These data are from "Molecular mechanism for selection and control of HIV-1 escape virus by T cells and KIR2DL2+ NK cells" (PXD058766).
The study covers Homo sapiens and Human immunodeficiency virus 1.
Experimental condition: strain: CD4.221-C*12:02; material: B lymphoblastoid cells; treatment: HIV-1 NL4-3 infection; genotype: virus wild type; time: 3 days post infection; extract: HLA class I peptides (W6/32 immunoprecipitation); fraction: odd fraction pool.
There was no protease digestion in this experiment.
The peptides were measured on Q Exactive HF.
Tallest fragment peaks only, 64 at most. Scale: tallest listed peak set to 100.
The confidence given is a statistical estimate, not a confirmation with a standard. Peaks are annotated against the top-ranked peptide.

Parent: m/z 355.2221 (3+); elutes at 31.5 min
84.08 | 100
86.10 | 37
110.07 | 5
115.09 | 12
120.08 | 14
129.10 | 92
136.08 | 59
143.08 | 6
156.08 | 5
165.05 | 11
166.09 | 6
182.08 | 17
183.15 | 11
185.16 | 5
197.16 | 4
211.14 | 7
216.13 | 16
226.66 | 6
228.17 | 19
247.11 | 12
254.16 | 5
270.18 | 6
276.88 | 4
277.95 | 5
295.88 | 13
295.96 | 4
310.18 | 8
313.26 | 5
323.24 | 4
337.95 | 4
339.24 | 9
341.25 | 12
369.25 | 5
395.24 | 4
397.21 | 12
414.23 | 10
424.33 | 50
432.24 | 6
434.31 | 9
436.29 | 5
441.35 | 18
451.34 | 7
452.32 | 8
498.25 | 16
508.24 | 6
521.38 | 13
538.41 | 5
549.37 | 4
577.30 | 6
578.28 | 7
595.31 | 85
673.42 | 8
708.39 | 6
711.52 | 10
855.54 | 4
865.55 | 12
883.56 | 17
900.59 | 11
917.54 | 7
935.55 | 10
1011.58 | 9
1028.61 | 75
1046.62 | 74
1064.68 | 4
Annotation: 84.08 -> imm K-NH3 | 595.31 -> y5 | 136.08 -> imm Y | 86.10 -> imm L/I | 228.17 -> b2 | 182.08 -> y1 | 498.25 -> y4 | 341.25 -> internal VKI | 865.55 -> b8-NH3 | 397.21 -> y3 | 414.23 -> internal PTSK | 935.55 -> y8 | 339.24 -> b3-NH3 | 452.32 -> b4-NH3 | 310.18 -> y2 | 578.28 -> y5-NH3 | 211.14 -> b2-NH3 | 917.54 -> y8-H2O | 451.34 -> b4-H2O | 226.66 -> b4-NH3++ | 577.30 -> y5-H2O | 708.39 -> y6 | 549.37 -> b5-NH3
Call: KVKIPTSKY
Reliability: high
Competing matches: none in contention
Modifications: none; Precursor error: +0.7 ppm; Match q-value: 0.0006; From protein: HEAT repeat-containing protein 5A (HEATR5A, Q86XA9); Protein's organism: Homo sapiens; Stretches of unproven order: none